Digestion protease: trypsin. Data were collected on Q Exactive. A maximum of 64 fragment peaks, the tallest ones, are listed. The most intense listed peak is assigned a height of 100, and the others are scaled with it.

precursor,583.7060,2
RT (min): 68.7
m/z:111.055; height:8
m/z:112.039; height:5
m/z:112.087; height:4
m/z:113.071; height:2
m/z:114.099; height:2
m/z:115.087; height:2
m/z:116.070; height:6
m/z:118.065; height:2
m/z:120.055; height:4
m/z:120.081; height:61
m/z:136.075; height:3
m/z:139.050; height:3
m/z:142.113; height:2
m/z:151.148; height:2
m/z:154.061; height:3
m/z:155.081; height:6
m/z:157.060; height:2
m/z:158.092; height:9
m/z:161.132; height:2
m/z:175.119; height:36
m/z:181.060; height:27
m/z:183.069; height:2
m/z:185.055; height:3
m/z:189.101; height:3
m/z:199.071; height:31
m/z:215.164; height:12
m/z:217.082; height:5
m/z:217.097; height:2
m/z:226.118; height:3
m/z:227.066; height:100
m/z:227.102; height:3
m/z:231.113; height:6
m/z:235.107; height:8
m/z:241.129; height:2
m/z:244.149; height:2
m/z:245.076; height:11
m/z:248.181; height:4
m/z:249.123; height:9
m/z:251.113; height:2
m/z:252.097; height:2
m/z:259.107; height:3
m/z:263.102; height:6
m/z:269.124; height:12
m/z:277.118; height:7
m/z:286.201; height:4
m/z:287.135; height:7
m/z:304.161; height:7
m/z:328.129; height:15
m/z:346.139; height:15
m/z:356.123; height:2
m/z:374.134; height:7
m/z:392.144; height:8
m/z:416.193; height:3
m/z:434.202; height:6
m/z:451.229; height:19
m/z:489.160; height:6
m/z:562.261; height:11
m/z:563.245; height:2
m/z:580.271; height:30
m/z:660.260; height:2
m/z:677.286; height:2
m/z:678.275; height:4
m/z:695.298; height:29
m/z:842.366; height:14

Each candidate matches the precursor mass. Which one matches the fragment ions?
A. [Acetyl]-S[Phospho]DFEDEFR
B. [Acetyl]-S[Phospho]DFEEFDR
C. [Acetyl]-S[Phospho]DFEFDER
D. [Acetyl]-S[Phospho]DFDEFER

Which one? D, [Acetyl]-S[Phospho]DFDEFER.

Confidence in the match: very strong, 99%
Peak assignments: 112.087 -> imm R-NH3 | 120.081 -> imm F | 158.092 -> y1-NH3 | 175.119 -> y1 | 217.082 -> int DE-CO | 227.066 -> b2-H3PO4 | 235.107 -> int DF-CO | 245.076 -> int DE | 249.123 -> int EF-CO | 259.107 -> int EF-H2O | 263.102 -> int DF | 277.118 -> int EF | 287.135 -> y2-NH3 | 304.161 -> y2 | 374.134 -> b3-H3PO4 | 392.144 -> int FDE | 434.202 -> y3-NH3 | 451.229 -> y3 | 489.160 -> b4-H3PO4 | 562.261 -> y4-H2O | 563.245 -> y4-NH3 | 580.271 -> y4 | 677.286 -> y5-H2O | 678.275 -> y5-NH3 | 695.298 -> y5 | 842.366 -> y6